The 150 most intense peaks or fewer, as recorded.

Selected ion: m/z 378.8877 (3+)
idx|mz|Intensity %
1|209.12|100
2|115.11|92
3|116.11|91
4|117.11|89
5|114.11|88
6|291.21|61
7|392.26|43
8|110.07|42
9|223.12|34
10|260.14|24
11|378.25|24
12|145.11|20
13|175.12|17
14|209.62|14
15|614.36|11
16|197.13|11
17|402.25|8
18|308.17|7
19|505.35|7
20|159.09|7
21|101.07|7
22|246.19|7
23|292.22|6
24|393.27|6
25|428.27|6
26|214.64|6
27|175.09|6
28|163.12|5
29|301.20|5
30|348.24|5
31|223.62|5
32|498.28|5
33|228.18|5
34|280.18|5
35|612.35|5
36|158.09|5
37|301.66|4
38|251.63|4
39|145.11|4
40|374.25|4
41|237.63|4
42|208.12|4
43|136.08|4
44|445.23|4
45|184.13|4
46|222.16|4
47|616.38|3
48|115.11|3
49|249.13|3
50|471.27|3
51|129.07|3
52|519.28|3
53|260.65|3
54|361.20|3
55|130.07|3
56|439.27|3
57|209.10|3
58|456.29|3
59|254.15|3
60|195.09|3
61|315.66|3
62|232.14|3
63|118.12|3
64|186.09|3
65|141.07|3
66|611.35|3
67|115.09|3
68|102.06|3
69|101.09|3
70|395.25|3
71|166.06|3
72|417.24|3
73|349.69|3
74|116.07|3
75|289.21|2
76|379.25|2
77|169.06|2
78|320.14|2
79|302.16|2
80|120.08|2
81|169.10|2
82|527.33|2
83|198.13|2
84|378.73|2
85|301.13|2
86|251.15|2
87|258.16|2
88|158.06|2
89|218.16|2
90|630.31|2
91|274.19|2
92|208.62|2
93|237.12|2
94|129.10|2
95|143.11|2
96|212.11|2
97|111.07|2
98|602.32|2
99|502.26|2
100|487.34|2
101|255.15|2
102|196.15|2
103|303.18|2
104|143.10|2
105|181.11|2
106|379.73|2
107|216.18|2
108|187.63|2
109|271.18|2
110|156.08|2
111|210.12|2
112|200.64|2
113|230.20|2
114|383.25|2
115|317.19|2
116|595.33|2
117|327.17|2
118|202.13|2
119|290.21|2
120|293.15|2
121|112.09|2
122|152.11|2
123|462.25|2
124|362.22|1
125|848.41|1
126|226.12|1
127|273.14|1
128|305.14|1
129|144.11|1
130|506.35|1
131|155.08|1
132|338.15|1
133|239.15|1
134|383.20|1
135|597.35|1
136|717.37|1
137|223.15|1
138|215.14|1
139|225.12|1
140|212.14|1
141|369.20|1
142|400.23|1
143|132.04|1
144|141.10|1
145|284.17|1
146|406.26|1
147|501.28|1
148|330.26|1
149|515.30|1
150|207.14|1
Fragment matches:
- 101.07: Imm-Q
- 110.07: Imm-H
- 111.07: Imm-H isotope
- 114.11: reporter
- 115.11: reporter
- 115.11: reporter
- 116.11: reporter
- 117.11: reporter
- 118.12: reporter isotope
- 136.08: Imm-Y
- 145.11: whole tag
- 187.63: y2-H2O^2+
- 223.12: b2^2+
- 223.62: b2^2+ isotope
- 251.63: b3^2+
- 274.19: y1-NH3
- 280.18: a1
- 291.21: y1
- 292.22: y1 isotope
- 308.17: b1
- 315.66: b4^2+
- 374.25: y2-H2O
- 392.26: y2
- 393.27: y2 isotope
- 417.24: a2
- 445.23: b2
- 487.34: y3-H2O
- 502.26: b3
- 505.35: y3
- 506.35: y3 isotope
- 602.32: a4
- 616.38: y4-NH3
- 630.31: b4
Possible identities:
- [iTRAQ4plex]-YHGQLTK[iTRAQ4plex] | 99%
Molecular formula: C46[13C]6H83N13[15N]2O13 | Matched intensity: 57% | Cleavages seen: 6 of 6 | Protein match: Carnitine O-palmitoyltransferase 2, mitochondrial (Cpt2, P52825) | Position in protein: 538-544 | Protein's organism: Mus musculus | Neutral mass: 1133.641 Da | Residues the ladder does not order: none

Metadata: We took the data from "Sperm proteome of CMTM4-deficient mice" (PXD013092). Sampled organism(s): Mus musculus. The sample: material: sperm; itraq mix: Cmtm4 knockout and wild type. The peptides result from digestion with trypsin. Instrument for these spectra: Q Exactive.